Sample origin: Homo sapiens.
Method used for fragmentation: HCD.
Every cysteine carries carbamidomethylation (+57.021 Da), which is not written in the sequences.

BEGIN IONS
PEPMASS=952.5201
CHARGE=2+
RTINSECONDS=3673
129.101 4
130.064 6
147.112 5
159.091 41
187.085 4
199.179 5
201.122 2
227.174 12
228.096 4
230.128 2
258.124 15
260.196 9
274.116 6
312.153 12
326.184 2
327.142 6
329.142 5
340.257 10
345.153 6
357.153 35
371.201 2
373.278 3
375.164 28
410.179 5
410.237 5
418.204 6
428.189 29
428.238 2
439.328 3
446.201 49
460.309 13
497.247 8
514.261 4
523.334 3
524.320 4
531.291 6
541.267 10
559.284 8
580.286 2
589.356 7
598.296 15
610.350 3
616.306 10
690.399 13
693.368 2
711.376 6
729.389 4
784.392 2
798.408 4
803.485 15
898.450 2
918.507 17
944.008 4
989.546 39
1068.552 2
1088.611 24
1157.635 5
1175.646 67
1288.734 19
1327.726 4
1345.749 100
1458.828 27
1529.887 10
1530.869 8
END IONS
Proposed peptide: TSWAIGLSVADLTESILK
Confidence in the match: secure
Calculated mass: 1903.0302 Da
Precursor error: -2.4 ppm
Intensity explained: 86%
Protein match: L-lactate dehydrogenase A-like 6B (LDHAL6B, Q9BYZ2)
Location: 297-314
Measured neutral mass: 1903.026 Da
Peak identities: 1345.749 [y13] | 1175.646 [y11] | 446.201 [b4] | 159.091 [imm W] | 989.546 [y9] | 357.153 [b3-H2O] | 428.189 [b4-H2O] | 375.164 [b3] | 1458.828 [y14] | 1088.611 [y10] | 1288.734 [y12] | 918.507 [y8] | 598.296 [b6-H2O] | 258.124 [internal WA] | 803.485 [y7] | 690.399 [y6] | 460.309 [y4] | 227.174 [internal IL] | 616.306 [b6] | 541.267 [b5-H2O] | 260.196 [y2] | 559.284 [b5] | 589.356 [y5] | 531.291 [a5] | 418.204 [a4] | 345.153 [internal SWA] | 274.116 [internal SW] | 711.376 [b7-H2O] | 327.142 [internal SWA-H2O] | 147.112 [y1] | 1157.635 [y11-H2O] | 199.179 [internal IL-CO] | 798.408 [b8-H2O] | 1327.726 [y13-H2O] | 129.101 [y1-H2O] | 944.008 [precursor-NH3^2] | 729.389 [b7] | 373.278 [y3] | 230.128 [internal WA-CO] | 201.122 [internal LS]